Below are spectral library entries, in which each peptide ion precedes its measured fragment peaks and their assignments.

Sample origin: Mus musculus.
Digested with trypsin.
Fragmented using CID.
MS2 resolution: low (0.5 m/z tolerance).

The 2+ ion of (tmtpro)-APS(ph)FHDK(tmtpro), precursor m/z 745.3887
• 305.30/0.14
• 348.37/0.13 [a1+]
• 376.25/0.69 [b1+]
• 451.41/0.50 [y1+]
• 452.69/0.17
• 542.28/0.20 [b3-H3PO4+]
• 566.19/0.14 [y2+]
• 632.28/0.18
• 647.44/0.32
• 662.57/0.12
• 666.37/0.10
• 674.22/0.11
• 679.88/0.14
• 682.51/0.38
• 687.46/0.34
• 702.99/0.13
• 704.40/0.13
• 705.49/0.22
• 706.51/0.26
• 707.24/0.15
• 710.37/0.14
• 712.88/1.00
• 716.30/0.11
• 718.52/0.10
• 720.83/0.16
• 727.64/0.41
• 730.40/0.21
• 733.63/0.12
• 736.60/0.36 [prec-H2O++]
• 763.40/0.24
• 850.36/0.15 [y4+]
• 941.37/0.21 [b6-H3PO4+]
• 959.45/0.13
• 1016.47/0.67 [y6-H3PO4+]
• 1017.52/0.13
• 1114.62/0.25 [y6+]
• 1231.58/0.16
• 1232.52/0.11
• 1234.53/0.13
• 1236.48/0.14
Assignment confidence: firm, 99%